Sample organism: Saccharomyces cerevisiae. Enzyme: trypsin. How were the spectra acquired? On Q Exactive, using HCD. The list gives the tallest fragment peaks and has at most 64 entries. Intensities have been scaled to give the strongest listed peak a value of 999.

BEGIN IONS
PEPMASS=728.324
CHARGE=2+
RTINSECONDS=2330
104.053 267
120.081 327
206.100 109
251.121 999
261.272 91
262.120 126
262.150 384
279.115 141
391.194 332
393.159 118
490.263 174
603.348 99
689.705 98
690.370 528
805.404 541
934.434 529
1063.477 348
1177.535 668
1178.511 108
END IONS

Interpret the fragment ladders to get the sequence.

Neutral precursor mass: 1454.633 Da, from m/z 728.324 at charge 2+.

In the y series, reading runs from the C-terminus and begins at water plus a proton (19.018):
y2 262.150: +243.132 = maybe D + K, or R + S; order not shown
y3 391.194: +129.044 = E
y4 490.263: +99.069 = V
y5 603.348: +113.085 = L/I
y6 690.370: +87.022 = S
y7 805.404: +115.034 = D
y8 934.434: +129.030 = E
y9 1063.477: +129.043 = E
y10 1177.535: +114.058 = N
Beyond the last y ion, up to the whole peptide (MH+): 278.11 = maybe D + Y, or F + M; order not shown

The b-ion series, read from the N-terminus, with a start of 1.007 (one proton):
b2 279.115: +278.108 = maybe D + Y, or F + M; order not shown
b3 393.159: +114.044 = N

Sequence with mass gaps: [278.108 Da]NEEDSLVE[243.132 Da]. L stands for leucine or isoleucine, which have the same mass.

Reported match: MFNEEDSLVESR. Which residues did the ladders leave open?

MF weighs 278.109, for the gap of 278.108.
SR weighs 243.133, for the gap of 243.132.
Peptide mass: 1454.635 Da (calculated).

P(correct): 99%
Ion assignments:
104.053 → imm M
120.081 → imm F
251.121 → a2
262.120 → int. FN
262.150 → y2
279.115 → b2
391.194 → y3
393.159 → b3
490.263 → y4
603.348 → y5
690.370 → y6
805.404 → y7
934.434 → y8
1063.477 → y9
1177.535 → y10